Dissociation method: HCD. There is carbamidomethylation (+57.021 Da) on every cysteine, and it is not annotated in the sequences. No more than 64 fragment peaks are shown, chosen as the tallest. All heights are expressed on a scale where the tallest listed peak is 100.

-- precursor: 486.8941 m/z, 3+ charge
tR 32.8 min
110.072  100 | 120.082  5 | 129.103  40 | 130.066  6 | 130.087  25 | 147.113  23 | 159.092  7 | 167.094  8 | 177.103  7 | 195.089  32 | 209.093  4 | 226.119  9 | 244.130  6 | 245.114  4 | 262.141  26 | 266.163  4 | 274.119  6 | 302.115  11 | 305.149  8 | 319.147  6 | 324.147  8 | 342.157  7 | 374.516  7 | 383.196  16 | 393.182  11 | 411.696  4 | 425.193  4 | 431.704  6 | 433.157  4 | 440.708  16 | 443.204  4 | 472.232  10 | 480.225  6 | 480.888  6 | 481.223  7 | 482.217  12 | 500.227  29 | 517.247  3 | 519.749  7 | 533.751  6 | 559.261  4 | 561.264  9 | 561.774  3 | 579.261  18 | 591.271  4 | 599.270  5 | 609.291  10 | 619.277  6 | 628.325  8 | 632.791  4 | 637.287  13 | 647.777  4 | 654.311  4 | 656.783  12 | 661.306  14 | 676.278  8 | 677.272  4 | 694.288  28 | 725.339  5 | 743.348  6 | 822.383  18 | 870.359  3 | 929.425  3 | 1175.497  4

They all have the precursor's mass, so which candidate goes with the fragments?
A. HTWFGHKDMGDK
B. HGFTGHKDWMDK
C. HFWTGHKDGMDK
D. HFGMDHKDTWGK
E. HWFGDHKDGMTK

Option: B; peptide: HGFTGHKDWMDK.

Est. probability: 99%
Identified fragments: imm. H = 110.072; imm. F = 120.082; y1-H2O = 129.103; y1-NH3 = 130.087; y1 = 147.113; imm. W = 159.092; a2 = 167.094; b2 = 195.089; y2-H2O = 244.130; y2-NH3 = 245.114; y2 = 262.141; HK internal = 266.163; DW-CO internal = 274.119; DW internal = 302.115; b6 2+ = 319.147; b3-H2O = 324.147; b3 = 342.157; b7 2+ = 383.196; y3 = 393.182; y6 2+ = 411.696; b4-H2O = 425.193; b8-H2O 2+ = 431.704; DWM internal = 433.157; b8 2+ = 440.708; b4 = 443.204; a5 = 472.232; y7 2+ = 480.225; prec-H2O 3+ = 480.888; prec-H2O 3+ isotope = 481.223; b5-H2O = 482.217; b5 = 500.227; b9 2+ = 533.751; y9 2+ = 559.261; y4 = 579.261; b10 2+ = 599.270; a6 = 609.291; b6-H2O = 619.277; y10 2+ = 632.791; b6 = 637.287; b11-H2O 2+ = 647.777; b11 2+ = 656.783; y11 2+ = 661.306; y5-H2O = 676.278; y5 = 694.288; y6 = 822.383